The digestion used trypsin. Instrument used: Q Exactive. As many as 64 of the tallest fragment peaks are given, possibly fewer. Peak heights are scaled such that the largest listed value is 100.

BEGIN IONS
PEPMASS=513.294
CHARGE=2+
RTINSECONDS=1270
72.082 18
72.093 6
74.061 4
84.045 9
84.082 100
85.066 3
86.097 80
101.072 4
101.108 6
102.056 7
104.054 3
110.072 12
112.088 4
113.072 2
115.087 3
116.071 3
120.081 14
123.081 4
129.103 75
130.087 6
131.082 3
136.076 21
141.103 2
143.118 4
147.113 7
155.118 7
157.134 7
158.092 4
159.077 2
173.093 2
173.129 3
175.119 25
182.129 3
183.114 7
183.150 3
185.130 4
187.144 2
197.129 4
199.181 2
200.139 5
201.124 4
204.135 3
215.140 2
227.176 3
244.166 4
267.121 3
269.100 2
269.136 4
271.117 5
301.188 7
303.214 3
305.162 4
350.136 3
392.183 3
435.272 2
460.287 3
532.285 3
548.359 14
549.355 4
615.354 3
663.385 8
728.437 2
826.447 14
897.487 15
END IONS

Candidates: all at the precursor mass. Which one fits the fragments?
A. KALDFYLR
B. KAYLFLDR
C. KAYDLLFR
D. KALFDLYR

Candidate C, KAYDLLFR. b and y ions matched: 4 for A, 5 for B, 7 for C and 5 for D.

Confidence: firm
Labelled peaks:
mz,ion
175.119,y1
435.272,y3
548.359,y4
663.385,y5
826.447,y6
897.487,y7
200.139,b2
158.092,y1-NH3
305.162,y2-NH3
182.129,b2-H2O
183.114,b2-NH3
101.108,a1
350.136,int. AYD
392.183,int. YDL
84.082,immonium K-NH3
86.097,immonium L/I
112.088,immonium R-NH3
120.081,immonium F
136.076,immonium Y